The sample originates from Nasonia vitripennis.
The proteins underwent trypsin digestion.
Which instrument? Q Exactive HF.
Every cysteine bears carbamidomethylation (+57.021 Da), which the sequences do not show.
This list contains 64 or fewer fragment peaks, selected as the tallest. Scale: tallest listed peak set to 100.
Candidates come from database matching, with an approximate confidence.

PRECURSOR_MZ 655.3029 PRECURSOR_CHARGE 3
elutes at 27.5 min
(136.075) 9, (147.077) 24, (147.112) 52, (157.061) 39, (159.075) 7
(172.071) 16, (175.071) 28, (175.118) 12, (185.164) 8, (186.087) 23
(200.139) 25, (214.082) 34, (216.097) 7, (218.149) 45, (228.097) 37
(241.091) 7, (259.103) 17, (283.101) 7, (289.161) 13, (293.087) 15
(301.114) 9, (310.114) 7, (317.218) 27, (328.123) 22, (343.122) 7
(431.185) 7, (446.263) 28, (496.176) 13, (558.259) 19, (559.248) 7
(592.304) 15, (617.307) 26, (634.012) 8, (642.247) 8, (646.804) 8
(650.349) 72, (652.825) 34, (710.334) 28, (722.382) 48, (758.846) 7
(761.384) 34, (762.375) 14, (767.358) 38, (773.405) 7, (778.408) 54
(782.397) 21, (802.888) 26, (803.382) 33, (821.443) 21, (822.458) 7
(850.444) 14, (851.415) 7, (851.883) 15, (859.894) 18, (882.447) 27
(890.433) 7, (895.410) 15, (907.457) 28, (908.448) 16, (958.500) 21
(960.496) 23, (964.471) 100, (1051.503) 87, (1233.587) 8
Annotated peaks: 136.075 = immonium Y, 147.077 = a2, 147.112 = y1, 157.061 = b2-H2O, 175.071 = b2, 216.097 = internal-AGS, 228.097 = b3-H2O, 301.114 = internal-AND, 343.122 = b4-NH3, 431.185 = b5, 617.307 = y11++, 642.247 = b7-H2O, 652.825 = y12++, 710.334 = y13++, 722.382 = y6, 758.846 = y14-NH3++, 767.358 = y14++, 802.888 = y15++, 821.443 = y7, 859.894 = y16++, 895.410 = y17++, 958.500 = y8, 1233.587 = y11
Suggested sequence: SSANANDAGSMHVYGQQVK (confidence 99%)
Elemental formula: C80H126N26O30S; Precursor mass error: +0.8 ppm; Matched intensity: 35%; Observed mass: 1962.887 Da